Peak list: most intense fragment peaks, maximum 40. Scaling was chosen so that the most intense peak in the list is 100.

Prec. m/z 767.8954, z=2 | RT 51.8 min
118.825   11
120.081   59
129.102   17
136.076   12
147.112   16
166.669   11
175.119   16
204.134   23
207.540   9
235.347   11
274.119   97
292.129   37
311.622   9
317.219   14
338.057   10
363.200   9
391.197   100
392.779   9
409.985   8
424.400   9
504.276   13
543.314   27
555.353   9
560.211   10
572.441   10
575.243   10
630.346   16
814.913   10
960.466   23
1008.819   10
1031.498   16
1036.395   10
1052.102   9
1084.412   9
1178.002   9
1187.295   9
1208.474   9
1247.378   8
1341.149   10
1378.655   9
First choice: [Carbamyl]-TFVLAGSADSPELGK (confidence 99%)
Elemental formula: C67H107N17O24 | Precursor error: +5.7 ppm | Matched intensity: 65% | Bond coverage: 9 of 14 | Protein match: Synemin (SYNM, O15061) | Precursor neutral mass: 1533.776 Da
Marked peaks: b3 at 391.197 | b2-H2O at 274.119 | F immonium at 120.081 | b2 at 292.129 | y5 at 543.314 | y10 at 960.466 | y2 at 204.134 | y1-H2O at 129.102 | y6 at 630.346 | y11 at 1031.498 | y1 at 147.112 | y3 at 317.219 | b4 at 504.276 | a3 at 363.200

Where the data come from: Material from Homo sapiens was analysed. Experimental condition: clinical group: histologically normal; time: adult; material: esophagus; extract: basic reversed-phase peptide fractionation; method: basic reversed-phase fractionation, LTQ Orbitrap Velos; fraction: 11. The digestion used trypsin. Fragmentation mode: HCD.